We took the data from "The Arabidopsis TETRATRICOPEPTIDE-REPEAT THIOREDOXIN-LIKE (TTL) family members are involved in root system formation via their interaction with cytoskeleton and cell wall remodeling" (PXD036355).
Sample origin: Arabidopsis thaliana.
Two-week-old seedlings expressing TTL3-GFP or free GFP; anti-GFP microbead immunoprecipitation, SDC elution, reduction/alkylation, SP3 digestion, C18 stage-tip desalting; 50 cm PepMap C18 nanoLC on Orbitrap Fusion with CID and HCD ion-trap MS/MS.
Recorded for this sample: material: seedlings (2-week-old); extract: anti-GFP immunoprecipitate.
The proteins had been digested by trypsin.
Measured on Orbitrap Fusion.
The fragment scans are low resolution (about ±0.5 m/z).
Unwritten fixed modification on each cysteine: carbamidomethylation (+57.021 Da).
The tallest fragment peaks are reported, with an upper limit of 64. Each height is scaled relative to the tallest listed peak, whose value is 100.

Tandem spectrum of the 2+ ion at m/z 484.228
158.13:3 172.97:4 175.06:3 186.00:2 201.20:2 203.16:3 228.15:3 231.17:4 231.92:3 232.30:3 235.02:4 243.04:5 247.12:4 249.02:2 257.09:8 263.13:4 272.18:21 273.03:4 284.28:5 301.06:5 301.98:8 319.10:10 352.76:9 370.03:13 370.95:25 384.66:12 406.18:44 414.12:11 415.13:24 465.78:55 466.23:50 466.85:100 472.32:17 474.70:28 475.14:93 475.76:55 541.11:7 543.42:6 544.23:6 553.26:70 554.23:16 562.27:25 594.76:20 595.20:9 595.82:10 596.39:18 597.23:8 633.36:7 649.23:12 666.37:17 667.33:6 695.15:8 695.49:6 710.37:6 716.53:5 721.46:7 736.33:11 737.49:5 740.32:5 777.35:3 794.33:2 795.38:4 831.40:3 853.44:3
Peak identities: 175.06 y(1), 319.10 y(3), 406.18 y(4), 553.26 y(5), 666.37 y(6), 795.38 y(7), 172.97 b(2), 301.98 b(3), 415.13 b(4), 562.27 b(5), 649.23 b(6), 736.33 b(7), 158.13 y(1)-NH3, 301.06 y(3)-H2O, 777.35 y(7)-H2O, 475.14 precursor-H2O 2+, 554.23 y(5) M+1, 667.33 y(6) M+1, 737.49 b(7) M+1
Peptide call: GN(+0.98)ELFSSGR
Match probability: 98%
Calculated monoisotopic mass: 966.4407 Da | Intensity explained: 38% | Bonds covered: 7 of 8 | Measured neutral mass: 966.441 Da | Residues the ladder does not order: G1-N2